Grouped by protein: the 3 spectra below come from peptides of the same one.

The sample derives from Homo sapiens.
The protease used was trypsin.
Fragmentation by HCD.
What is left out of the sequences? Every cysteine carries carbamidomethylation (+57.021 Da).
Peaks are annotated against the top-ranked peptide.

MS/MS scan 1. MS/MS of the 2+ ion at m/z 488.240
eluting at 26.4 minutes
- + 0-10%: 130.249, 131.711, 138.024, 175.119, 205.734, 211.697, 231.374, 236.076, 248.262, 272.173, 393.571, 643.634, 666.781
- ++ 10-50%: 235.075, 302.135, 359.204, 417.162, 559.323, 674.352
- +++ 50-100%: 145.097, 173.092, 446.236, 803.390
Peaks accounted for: 175.119 y1 +R; 272.173 y2 +P; 359.204 y3 +S; 446.236 y4 +S; 559.323 y5 +L; 674.352 y6 +D; 803.390 y7 +Q[Deamidated]; 173.092 b2 +TA; 302.135 b3 +Q[Deamidated]; 417.162 b4 +D; 145.097 a2
Best match: TAQ[Deamidated]DLSSPR
Probability correct: 0.99
Not ruled out: none close

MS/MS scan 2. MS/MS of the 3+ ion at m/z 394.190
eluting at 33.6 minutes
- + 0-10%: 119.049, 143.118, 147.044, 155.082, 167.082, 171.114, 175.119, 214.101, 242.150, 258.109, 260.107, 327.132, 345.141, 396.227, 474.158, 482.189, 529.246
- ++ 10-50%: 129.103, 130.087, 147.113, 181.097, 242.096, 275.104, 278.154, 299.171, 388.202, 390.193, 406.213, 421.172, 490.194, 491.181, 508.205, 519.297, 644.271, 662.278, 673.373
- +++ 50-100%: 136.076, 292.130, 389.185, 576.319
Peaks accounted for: 147.113 y1 +K; 278.154 y2 +M; 406.213 y3 +Q; 519.297 y4 +I; 576.319 y5 +G; 673.373 y6 +P; 292.130 b2 +YQ; 421.172 b3 +E; 508.205 b4 +S; 662.278 b6 +PG; 129.103 y1-H2O; 130.087 y1-NH3; 388.202 y3-H2O; 389.185 y3-NH3; 275.104 b2-NH3; 490.194 b4-H2O; 491.181 b4-NH3; 644.271 b6-H2O; 143.118 int. GI-CO; 155.082 int. PG; 171.114 int. GI; 242.150 int. IQ; 258.109 int. QE; 260.107 int. QM; 299.171 int. GIQ; 327.132 int. QES-H2O; 345.141 int. QES; 396.227 int. PGIQ; 136.076 imm(Y)
Best match: YQESPGIQMK
Probability correct: 0.90
Not ruled out: none close

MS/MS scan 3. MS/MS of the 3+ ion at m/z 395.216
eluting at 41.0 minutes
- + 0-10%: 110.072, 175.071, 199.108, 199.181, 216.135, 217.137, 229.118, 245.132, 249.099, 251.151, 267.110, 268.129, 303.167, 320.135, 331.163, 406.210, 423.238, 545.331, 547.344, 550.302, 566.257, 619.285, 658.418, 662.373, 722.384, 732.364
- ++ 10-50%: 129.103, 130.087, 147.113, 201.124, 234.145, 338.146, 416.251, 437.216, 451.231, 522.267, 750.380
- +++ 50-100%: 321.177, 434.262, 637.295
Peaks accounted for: 147.113 y1 +K; 234.145 y2 +S; 321.177 y3 +S; 434.262 y4 +L; 547.344 y5 +I; 662.373 y6 +D; 338.146 b3 +AQ[Deamidated]H; 451.231 b4 +L; 522.267 b5 +A; 637.295 b6 +D; 750.380 b7 +I; 129.103 y1-H2O; 130.087 y1-NH3; 216.135 y2-H2O; 303.167 y3-H2O; 416.251 y4-H2O; 320.135 b3-H2O; 619.285 b6-H2O; 732.364 b7-H2O; 423.238 a4; 722.384 a7; 175.071 int. SS; 201.124 int. LS; 229.118 int. DI; 251.151 int. HL; 267.110 int. Q[Deamidated]H; 437.216 int. HLAD; 110.072 imm(H)
Best match: AQ[Deamidated]HLADILSSK
Probability correct: 0.99
Not ruled out: none close

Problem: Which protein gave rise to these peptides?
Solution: Probable ATP-dependent RNA helicase DDX20 (DDX20, Q9UHI6).

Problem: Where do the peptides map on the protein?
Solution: TAQDLSSPR (42-50), AQHLADILSSK (322-332), YQESPGIQMK (711-720).

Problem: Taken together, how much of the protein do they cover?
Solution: Sequence coverage is 4% (30 of 824 residues).